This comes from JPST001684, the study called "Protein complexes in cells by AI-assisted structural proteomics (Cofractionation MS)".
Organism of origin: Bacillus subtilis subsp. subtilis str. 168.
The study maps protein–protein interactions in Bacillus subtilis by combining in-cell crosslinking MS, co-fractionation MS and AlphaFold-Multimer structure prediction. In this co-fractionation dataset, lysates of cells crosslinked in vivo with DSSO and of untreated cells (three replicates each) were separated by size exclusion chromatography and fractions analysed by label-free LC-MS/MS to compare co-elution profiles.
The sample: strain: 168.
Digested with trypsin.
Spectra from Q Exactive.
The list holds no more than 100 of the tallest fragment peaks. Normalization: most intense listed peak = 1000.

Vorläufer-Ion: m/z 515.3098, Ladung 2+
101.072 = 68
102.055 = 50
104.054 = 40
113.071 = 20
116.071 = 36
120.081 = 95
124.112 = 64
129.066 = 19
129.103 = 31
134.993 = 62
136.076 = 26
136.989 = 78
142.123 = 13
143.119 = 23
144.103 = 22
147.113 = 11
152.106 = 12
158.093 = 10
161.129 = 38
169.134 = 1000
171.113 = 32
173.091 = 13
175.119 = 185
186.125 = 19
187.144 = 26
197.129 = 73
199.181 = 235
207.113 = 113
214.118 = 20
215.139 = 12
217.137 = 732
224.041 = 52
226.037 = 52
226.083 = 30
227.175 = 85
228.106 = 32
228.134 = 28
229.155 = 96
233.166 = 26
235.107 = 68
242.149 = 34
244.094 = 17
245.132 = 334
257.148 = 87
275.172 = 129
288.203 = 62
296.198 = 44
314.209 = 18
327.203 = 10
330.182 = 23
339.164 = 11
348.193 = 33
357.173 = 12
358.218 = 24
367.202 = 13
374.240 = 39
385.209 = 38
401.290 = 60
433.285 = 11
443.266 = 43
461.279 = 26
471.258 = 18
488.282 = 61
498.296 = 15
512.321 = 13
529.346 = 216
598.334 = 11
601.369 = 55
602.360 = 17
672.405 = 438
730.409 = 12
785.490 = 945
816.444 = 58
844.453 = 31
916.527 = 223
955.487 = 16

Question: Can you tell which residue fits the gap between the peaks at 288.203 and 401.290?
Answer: The step is 113.087; leucine or isoleucine (L/I) has residue mass 113.084 and matches it.

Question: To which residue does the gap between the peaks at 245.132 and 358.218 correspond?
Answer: The difference is 113.086, which corresponds to leucine or isoleucine (L/I), residue mass 113.084.

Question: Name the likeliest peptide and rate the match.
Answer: LMLE(me)QILR
Match probability: 0.90

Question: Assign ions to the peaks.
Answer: imm(Q) (101.072); imm(M) (104.054); y1-NH3 (158.093); y1 (175.119); internal IL-CO (199.181); a2 (217.137); internal IL (227.175); internal LE(me)-CO (229.155); internal QI (242.149); b2 (245.132); internal LE(me) (257.148); y2 (288.203); b3 (358.218); internal LE(me)Q (385.209); y3 (401.290); internal LE(me)QI (498.296); y4-NH3 (512.321); y4 (529.346); y5 (672.405); y6 (785.490); y7 (916.527)